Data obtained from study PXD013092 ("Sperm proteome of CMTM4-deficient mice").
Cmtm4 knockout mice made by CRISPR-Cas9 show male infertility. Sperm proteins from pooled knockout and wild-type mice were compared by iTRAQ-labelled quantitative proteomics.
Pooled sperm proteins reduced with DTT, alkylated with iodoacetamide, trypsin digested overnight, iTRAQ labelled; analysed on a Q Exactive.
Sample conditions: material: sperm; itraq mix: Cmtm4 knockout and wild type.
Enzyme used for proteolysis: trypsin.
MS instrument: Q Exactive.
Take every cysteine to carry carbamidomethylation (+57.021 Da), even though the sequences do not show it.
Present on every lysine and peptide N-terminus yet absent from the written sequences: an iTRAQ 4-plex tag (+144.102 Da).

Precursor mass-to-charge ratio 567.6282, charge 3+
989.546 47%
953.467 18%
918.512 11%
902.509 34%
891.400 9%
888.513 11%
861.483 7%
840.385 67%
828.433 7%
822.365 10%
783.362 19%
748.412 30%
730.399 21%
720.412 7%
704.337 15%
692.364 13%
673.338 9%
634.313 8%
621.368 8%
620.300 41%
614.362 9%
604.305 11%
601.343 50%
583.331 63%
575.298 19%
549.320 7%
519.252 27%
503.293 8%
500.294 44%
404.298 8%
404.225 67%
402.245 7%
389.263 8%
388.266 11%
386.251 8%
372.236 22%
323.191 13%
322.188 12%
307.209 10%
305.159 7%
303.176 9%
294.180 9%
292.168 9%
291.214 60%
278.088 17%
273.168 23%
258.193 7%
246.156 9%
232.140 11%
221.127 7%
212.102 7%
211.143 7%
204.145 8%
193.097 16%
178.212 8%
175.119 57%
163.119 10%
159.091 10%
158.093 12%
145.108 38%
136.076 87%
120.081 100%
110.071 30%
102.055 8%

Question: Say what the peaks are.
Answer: 175.119 (y1 +R); 246.156 (y2 +A); 303.176 (y3 +G); 404.225 (y4 +T); 519.252 (y5 +D); 620.300 (y6 +T); 783.362 (y7 +Y); 840.385 (y8 +G); 953.467 (y9 +L); 273.168 (b1 +Q); 372.236 (b2 +V); 500.294 (b3 +Q); 601.343 (b4 +T); 748.412 (b5 +F); 918.512 (b7 +LG); 158.093 (y1-NH3); 583.331 (b4-H2O); 730.399 (b5-H2O); 720.412 (a5); 120.081 (immonium F); 136.076 (immonium Y); 145.108 (tag ion)

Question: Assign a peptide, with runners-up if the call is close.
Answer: QVQTFLGYTDTGAR
Confidence in the match: confident, 99%

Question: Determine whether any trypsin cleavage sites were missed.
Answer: None present.

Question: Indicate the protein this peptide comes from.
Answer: Solute carrier family 28 member 3 (Slc28a3, Q9ERH8), residues 274 to 287.